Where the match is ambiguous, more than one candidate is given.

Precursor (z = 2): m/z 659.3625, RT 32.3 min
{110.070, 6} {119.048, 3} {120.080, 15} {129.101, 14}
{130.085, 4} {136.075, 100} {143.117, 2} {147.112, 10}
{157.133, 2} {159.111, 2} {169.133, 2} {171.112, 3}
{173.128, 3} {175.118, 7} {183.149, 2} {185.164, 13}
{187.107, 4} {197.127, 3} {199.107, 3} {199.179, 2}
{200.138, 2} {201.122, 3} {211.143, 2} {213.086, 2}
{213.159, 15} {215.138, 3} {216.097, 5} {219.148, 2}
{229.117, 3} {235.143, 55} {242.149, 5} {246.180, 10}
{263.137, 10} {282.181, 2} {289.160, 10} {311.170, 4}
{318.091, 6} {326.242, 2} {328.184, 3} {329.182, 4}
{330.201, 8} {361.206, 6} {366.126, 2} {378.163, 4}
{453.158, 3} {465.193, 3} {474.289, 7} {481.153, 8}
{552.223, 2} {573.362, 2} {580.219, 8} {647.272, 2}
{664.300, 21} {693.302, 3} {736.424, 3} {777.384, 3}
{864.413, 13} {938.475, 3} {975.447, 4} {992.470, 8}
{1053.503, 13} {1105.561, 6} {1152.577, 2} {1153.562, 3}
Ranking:
1) VLLQSIPYDNR, almost certain, 99%
PTMs: none
Molecular formula: C59H96N16O18
Monoisotopic mass: 1316.7089 Da
Cleavages seen: 7 of 10
Interpreted peaks: imm(Y) 136.075, SI-CO internal 173.128, y1+ 175.118, IP-CO internal 183.149, a2+ 185.164, SI internal 201.122, IP internal 211.143, b2+ 213.159, QS internal 216.097, LQ internal 242.149, y2+ 289.160, LQS-H2O internal 311.170, b3+ 326.242, LQS internal 329.182, y5-NH3+ 647.272, y5+ 664.300, y6+ 777.384, y7+ 864.413, y8-NH3+ 975.447, y8+ 992.470, y9+ 1105.561

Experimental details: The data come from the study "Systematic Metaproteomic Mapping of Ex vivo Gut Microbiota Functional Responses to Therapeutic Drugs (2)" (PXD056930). Sample conditions: organism: human gut metagenome; material: feces (ex vivo cultured gut microbiota). Protein digestion was performed with trypsin. The spectra come from Orbitrap Exploris 480, and fragmentation was by HCD.